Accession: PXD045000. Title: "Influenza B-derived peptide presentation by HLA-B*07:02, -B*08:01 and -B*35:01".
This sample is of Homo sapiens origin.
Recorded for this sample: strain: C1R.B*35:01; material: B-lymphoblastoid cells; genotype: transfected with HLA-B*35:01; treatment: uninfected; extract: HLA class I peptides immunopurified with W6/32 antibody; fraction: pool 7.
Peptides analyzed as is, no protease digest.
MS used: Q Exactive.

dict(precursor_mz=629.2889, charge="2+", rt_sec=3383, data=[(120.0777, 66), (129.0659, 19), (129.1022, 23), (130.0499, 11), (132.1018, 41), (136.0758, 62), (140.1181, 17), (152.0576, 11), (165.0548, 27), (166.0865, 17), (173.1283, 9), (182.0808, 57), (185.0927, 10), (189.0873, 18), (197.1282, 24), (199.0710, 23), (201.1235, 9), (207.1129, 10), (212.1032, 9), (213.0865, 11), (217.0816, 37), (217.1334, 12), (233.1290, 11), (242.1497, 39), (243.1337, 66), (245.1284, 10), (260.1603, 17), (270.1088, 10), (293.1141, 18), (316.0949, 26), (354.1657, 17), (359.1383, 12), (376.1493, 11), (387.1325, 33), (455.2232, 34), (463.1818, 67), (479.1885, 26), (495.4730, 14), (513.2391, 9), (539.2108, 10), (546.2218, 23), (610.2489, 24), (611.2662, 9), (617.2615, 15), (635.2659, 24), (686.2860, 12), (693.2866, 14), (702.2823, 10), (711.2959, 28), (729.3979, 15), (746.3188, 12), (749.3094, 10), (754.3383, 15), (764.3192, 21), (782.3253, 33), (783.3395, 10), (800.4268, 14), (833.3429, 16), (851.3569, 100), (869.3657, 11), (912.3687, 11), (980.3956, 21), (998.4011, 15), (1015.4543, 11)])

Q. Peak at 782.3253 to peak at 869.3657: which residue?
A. Gap: 87.0404 | Match: serine (S) | Residue mass: 87.0320

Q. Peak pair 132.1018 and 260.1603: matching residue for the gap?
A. The difference is 128.0585, which corresponds to glutamine (Q), residue mass 128.0586.

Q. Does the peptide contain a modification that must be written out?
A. No, none.

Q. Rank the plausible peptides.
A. {"FPSYDTASEQL": "99%"}

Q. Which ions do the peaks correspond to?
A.
132.10 y(1)
136.08 imm(Y)
217.13 a(2)
242.15 y(2)-H2O
243.13 y(2)-NH3
245.13 b(2)
260.16 y(2)
463.18 int. PSYD
610.25 b(5)
635.27 int. PSYDTA
693.29 b(6)-H2O
711.30 b(6)
746.32 y(7)-NH3
754.34 a(7)
764.32 b(7)-H2O
782.33 b(7)
851.36 b(8)-H2O
869.37 b(8)
980.40 b(9)-H2O
998.40 b(9)

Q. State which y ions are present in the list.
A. y1 and y2.

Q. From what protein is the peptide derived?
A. Poly(A)-specific ribonuclease PARN (PARN, O95453), residues 366 to 376.